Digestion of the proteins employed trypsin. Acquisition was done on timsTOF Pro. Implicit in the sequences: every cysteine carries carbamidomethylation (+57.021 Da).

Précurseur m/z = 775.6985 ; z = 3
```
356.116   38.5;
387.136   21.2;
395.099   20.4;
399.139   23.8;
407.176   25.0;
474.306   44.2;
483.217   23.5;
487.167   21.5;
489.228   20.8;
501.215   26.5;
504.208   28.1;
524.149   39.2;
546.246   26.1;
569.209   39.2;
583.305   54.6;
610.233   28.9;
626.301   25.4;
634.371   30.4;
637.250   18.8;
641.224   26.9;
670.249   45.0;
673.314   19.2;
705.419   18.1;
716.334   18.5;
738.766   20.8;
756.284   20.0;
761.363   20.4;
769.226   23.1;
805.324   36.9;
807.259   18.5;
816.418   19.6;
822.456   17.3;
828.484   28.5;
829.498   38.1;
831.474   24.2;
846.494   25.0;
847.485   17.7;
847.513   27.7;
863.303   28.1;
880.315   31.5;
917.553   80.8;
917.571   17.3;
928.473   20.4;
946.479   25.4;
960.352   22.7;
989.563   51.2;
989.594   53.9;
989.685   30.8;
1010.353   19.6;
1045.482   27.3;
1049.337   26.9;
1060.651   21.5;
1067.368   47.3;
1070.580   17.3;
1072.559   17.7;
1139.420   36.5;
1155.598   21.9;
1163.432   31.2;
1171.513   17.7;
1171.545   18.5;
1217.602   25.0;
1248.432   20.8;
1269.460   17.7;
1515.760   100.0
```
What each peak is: 395.099 = b3; 474.306 = y4; 524.149 = b4; 828.484 = y8-H2O; 846.494 = y8; 863.303 = b7-NH3; 880.315 = b7; 917.553 = y9; 1049.337 = b9-NH3; 1248.432 = b11-H2O
Peptide: SCM[Oxidation]EINEEGAEAAAATTVVISR (prob. 90%)
PTMs: oxidation on M3; Error: +4.8 ppm; Bond coverage: 6 of 21; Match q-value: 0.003; Precursor neutral mass: 2324.074 Da